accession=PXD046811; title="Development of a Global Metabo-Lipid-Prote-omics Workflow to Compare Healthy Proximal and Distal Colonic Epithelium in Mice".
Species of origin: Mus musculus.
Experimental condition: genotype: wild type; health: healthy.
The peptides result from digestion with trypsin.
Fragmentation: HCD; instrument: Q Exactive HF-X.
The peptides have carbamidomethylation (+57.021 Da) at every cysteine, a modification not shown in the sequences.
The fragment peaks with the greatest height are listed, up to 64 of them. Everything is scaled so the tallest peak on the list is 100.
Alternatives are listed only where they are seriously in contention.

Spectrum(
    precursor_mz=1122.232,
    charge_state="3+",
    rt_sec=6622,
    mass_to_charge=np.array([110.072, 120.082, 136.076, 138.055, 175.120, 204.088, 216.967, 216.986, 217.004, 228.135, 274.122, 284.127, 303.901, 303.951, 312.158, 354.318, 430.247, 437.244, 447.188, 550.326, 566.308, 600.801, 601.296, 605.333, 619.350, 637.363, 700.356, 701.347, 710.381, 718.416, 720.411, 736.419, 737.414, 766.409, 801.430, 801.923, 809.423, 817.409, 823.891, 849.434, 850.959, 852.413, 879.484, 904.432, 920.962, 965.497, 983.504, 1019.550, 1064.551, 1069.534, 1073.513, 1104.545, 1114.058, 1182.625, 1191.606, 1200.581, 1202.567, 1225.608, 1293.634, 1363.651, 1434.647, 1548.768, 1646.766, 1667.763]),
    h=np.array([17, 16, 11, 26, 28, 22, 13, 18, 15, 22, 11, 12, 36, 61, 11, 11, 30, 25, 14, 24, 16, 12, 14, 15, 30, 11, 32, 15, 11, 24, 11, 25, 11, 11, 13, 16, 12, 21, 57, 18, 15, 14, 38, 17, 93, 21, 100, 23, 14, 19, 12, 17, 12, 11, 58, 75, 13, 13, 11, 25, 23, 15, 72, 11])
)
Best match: LDDKDLPSVPPLELSVPADYPAQSPMWIDR
Probability correct: 90%
Could also be: none in contention
Molecular formula: C152H234N36O48S
Monoisotopic mass: 3363.6697 Da
Cleavages seen: 9 of 29
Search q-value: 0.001
Taxon: Mus musculus
Order not fixed by the main ion series: L1-L6, P7-V9, P10-E13, L14-V16, P17-D19, P21-Q23, P25-D29
Fragment matches:
Imm-Y 136.08
y1 175.12
int(PAD) 284.13
int(PPLE) 437.24
int(PADY) 447.19
int(PPLEL) 550.33
y10^2+ 600.80
int(PPLELS) 637.36
b6 700.36
b13^2+ 710.38
b15-H2O^2+ 801.43
b15-NH3^2+ 801.92
y6 817.41
y14^2+ 823.89
b16-H2O^2+ 850.96
y7 904.43
b9-H2O 965.50
b9 983.50
y21^2+ 1191.61
y10 1200.58
y11 1363.65
y14 1646.77